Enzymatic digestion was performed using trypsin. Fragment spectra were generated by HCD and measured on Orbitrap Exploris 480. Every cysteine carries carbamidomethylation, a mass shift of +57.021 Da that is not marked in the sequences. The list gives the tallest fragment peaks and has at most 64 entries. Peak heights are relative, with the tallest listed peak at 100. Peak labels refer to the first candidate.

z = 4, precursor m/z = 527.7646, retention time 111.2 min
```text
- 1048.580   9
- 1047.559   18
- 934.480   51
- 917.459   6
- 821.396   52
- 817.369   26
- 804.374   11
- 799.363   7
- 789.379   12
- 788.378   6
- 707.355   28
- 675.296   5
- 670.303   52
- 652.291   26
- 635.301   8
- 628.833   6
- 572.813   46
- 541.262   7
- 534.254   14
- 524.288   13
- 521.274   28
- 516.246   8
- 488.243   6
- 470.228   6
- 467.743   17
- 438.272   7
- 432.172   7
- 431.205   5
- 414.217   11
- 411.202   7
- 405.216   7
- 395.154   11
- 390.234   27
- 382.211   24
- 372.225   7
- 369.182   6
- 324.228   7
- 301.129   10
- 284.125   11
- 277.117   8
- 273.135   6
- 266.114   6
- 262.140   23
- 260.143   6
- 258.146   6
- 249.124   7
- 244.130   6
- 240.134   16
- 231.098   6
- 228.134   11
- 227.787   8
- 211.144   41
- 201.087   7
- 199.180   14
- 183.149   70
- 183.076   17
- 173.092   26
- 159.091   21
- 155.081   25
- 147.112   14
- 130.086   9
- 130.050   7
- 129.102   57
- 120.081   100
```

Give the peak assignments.
immonium F = 120.08, PL-CO internal = 183.15, y1-H2O = 129.10, b6-H2O = 670.30, y6 = 821.40, y7 = 934.48, y9(2+) = 572.81, PL internal = 211.14, y5 = 707.36, y4 = 521.27, y3 = 390.23, b7-H2O = 817.37, a2 = 173.09, y9(3+) = 382.21, y2 = 262.14, immonium W = 159.09, y8 = 1047.56, b2-H2O = 183.08, y7(2+) = 467.74, EK-H2O internal = 240.13, y1 = 147.11, EKEF internal = 534.25, y8(2+) = 524.29, y6-NH3 = 804.37, LN internal = 228.13, b3-H2O = 284.13, NW internal = 301.13, y1-NH3 = 130.09, EF internal = 277.12, y6(2+) = 411.20, y3-H2O = 372.23, PLLN internal = 438.27, PLL internal = 324.23, b5-H2O = 541.26, b2 = 201.09, EF-CO internal = 249.12, KEF internal = 405.22, NWM internal = 432.17, y7-NH3 = 917.46, TE internal = 231.10, y2-H2O = 244.13, MK internal = 260.14, EK internal = 258.15, NW-CO internal = 273.14

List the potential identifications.
* EATEKEFEPLLNWMKDK - confident

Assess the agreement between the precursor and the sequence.
m/z calculated: 527.7647. Resulting error: -0.1 ppm.